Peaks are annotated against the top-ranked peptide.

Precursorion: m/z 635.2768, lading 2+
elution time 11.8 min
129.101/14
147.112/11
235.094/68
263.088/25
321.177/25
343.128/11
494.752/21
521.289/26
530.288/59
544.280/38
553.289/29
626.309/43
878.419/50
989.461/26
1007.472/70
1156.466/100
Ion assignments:
129.101  y1-H2O
147.112  y1
235.094  a2
263.088  b2
321.177  y3
521.289  y5
878.419  y8
989.461  y9-H2O
1007.472  y9
1156.466  y10
Proposed sequence: IC(mmts)ENQDSISSK
Probability: 0.99
PTMs: methylthio (MMTS) blocking on C2 | Formula: C49H84N14O21S2 | Theoretical neutral mass: 1268.5377 Da | Precursor mass error: +1.1 ppm | Cleavages seen: 6 of 10 | Organism: Homo sapiens | Neutral mass: 1268.539 Da | Order taken from the database: N4-D6, S7-I8

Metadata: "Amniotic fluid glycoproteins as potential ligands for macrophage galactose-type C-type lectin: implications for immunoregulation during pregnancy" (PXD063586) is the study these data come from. The sample comes from Homo sapiens. The sample: material: amniotic fluid. Proteolysis: trypsin. Instrument used: Orbitrap Exploris 480.